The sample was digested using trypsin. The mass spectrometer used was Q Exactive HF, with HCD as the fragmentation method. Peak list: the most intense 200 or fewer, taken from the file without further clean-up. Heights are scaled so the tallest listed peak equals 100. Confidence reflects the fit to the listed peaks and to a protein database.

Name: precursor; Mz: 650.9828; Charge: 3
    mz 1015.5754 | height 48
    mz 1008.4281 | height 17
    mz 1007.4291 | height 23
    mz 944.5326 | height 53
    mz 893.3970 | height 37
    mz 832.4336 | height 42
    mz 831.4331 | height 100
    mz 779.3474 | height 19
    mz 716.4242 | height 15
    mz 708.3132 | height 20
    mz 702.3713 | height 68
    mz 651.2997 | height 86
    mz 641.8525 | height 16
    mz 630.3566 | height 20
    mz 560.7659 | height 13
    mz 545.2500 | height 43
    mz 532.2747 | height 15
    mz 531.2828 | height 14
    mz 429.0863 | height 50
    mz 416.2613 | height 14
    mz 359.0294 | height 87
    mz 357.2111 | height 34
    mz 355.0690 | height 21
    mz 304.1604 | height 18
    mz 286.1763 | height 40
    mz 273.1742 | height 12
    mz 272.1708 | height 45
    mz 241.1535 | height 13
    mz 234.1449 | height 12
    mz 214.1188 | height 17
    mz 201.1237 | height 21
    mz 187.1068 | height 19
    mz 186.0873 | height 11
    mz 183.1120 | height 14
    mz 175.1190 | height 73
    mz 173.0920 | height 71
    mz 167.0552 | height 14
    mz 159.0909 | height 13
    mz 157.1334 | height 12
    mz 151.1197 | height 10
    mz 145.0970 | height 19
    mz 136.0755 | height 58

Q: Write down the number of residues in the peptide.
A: Length: 16 residues.

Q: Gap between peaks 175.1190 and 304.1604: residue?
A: Observed 129.0414, residue mass 129.0426, matched to glutamate (E).

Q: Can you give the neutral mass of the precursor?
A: The m/z less the proton mass (1.00728), all multiplied by 3, is 1949.927 Da.

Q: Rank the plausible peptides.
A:
- RMEQYANNLEGLVEER (99%)

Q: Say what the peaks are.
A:
  175.1190 y1
  304.1604 y2
  532.2747 y4
  702.3713 y6
  831.4331 y7
  545.2500 b4
  708.3132 b5
  779.3474 b6
  893.3970 b7
  1007.4291 b8
  560.7659 b9++
  186.0873 int AN
  136.0755 immonium Y
  832.4336 y7 iso1
  1008.4281 b8 iso1

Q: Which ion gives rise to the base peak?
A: The ion y7 accounts for m/z 831.4331: the last 7 residues (EGLVEER), charge 1+.

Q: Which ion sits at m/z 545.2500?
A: Identity of m/z 545.2500: b4 - the first 4 residues (RMEQ), charge 1+.